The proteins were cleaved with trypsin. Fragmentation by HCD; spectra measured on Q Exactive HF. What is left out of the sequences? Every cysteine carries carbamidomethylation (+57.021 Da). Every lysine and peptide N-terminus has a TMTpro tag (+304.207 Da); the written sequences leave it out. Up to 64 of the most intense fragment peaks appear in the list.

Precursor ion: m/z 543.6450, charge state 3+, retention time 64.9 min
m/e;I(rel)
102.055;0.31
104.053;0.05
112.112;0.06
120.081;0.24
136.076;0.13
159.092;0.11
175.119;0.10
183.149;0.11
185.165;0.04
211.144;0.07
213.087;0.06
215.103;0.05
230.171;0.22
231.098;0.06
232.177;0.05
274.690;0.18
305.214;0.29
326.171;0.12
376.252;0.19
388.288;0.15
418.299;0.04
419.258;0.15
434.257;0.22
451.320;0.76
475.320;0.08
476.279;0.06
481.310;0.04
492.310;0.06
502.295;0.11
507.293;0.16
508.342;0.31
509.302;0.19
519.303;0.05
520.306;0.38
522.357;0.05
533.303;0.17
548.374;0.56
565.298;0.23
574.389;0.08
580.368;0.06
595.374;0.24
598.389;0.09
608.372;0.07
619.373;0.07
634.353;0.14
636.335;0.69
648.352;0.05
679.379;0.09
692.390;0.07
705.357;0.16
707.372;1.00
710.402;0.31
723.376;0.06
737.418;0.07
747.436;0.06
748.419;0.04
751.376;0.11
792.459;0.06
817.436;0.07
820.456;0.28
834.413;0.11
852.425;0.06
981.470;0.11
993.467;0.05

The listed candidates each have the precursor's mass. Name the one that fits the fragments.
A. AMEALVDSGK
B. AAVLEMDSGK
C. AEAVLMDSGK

A - AMEALVDSGK.

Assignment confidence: 99%
Peaks accounted for:
E immonium	102.06
M immonium	104.05
cleaved tag	305.21
b1	376.25
y1	451.32
b2	507.29
y2	508.34
y3	595.37
b3	636.34
a4	679.38
y4-H2O	692.39
b4	707.37
y4	710.40
a5	792.46
b5	820.46